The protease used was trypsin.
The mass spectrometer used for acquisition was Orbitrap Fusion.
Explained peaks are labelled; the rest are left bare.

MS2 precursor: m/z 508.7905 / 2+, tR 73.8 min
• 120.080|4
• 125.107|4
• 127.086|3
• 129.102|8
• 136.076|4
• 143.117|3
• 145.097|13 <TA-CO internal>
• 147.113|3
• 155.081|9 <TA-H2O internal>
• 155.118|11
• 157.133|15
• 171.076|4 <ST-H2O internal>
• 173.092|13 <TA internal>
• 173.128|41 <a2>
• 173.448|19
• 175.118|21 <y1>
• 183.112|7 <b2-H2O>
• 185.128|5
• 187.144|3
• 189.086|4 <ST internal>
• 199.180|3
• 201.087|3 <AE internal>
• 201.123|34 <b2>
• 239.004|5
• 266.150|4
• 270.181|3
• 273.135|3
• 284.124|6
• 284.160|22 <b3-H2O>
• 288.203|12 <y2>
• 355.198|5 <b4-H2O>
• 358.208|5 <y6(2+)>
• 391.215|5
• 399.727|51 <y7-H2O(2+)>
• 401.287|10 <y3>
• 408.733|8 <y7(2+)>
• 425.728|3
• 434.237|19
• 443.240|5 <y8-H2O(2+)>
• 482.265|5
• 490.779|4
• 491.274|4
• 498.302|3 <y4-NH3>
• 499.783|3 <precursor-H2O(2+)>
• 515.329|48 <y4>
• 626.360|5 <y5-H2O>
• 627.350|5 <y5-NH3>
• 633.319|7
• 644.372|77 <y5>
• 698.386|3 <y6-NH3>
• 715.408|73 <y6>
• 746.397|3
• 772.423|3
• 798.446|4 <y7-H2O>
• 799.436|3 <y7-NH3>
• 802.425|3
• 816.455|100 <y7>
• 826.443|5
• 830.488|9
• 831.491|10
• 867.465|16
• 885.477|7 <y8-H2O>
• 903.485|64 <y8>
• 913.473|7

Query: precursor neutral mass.
1015.566 Da, the result of (m/z minus 1.00728) times 2.

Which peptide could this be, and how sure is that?
LSTAENLLR
Posterior probability: 0.99
Alternatives: n/a

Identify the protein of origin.
Citrate synthase (ABID13_001320, A0ABV2FUH9, Enterocloster citroniae), residues 209 to 217; number of other genes with the same peptide: 2.